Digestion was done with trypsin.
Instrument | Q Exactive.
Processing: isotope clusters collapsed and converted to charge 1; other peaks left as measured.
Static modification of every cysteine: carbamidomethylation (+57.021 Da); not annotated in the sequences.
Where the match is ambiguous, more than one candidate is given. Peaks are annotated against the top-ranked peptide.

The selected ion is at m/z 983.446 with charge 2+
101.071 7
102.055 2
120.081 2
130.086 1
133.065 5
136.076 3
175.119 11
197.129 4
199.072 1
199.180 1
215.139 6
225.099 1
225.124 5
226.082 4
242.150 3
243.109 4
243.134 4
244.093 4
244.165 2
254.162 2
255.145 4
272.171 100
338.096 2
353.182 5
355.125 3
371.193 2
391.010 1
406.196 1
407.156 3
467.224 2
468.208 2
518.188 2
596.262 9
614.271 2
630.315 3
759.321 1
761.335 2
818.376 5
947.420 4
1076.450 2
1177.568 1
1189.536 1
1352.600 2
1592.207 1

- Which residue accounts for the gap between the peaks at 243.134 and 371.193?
  The gap equals 128.059 and corresponds to glutamine (Q), which has a residue mass of 128.059.

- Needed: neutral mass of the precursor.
  The expression (m/z − 1.00728) × 2 evaluates to 1964.877 Da.

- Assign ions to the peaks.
  y1 +R at 175.119; y2 +P at 272.171; y6 at 630.315; y8 +GM at 818.376; y9 +E at 947.420; y10 +E at 1076.450; y11 +L at 1189.536; y12 +Y at 1352.600; b2 +EL at 243.134; b3 +Q at 371.193; b5 +NE at 614.271; y2-NH3 at 255.145; b2-H2O at 225.124; b3-H2O at 353.182; b4-H2O at 467.224; b4-NH3 at 468.208; b5-H2O at 596.262; b6-H2O at 759.321; a1 at 102.055; a2 at 215.139; internal NE-H2O at 226.082; internal LQ at 242.150; internal QN at 243.109; internal NE at 244.093; internal EYL at 406.196; internal NEY at 407.156; imm(Q) at 101.071; imm(Y) at 136.076

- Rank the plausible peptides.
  {"ELQNEYLEEGMSGVDPR": "99%"}

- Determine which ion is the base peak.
  At m/z 272.171 the ion is y2, which denotes the last 2 residues (PR), charge 1+.

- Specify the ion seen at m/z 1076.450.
  For m/z 1076.450, the assignment is y10: the last 10 residues (EEGMSGVDPR), charge 1+.